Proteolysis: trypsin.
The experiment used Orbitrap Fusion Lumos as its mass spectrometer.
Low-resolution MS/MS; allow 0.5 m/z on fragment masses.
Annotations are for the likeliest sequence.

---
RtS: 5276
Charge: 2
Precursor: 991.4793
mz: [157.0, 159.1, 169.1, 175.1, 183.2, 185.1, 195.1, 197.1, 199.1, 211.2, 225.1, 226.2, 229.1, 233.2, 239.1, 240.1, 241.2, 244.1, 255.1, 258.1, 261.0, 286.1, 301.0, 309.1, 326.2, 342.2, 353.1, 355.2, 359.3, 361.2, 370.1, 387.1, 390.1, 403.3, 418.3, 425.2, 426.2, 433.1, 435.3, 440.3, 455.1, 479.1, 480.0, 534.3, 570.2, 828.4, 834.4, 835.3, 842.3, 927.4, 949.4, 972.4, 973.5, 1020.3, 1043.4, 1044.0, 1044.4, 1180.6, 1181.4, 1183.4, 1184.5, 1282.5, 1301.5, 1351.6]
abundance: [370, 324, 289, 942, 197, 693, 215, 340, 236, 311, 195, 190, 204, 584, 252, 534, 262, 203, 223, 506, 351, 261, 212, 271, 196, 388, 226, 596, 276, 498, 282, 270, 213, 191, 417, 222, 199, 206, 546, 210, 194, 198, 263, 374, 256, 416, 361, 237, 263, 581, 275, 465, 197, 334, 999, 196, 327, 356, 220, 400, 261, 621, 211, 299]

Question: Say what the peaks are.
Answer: 175.1 is y1 +R, 435.3 is y3 +PY, 534.3 is y4 +V, 834.4 is y7 +GNE, 949.4 is y8 +D, 1020.3 is y9 +A, 1183.4 is y10 +Y, 1282.5 is y11 +V, 185.1 is b2 +AI, 455.1 is b5-NH3, 1301.5 is b13-H2O, 286.1 is a3, 157.0 is a2 or y1-H2O, 835.3 is y7 M+1, 1184.5 is y10 M+1

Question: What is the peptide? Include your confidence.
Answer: AIETGEVVYADGNEVPYR
Conf.: 0.99

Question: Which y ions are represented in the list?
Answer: y1, y3, y4, y7, y8, y9, y10 and y11.

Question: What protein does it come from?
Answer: Sensor histidine kinase BtsS (btsS, P0AD14), residues 281 to 298.

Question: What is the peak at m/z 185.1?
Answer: m/z 185.1 is identified as b2, representing the first 2 residues (AI), charge 1+.

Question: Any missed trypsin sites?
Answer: No missed sites.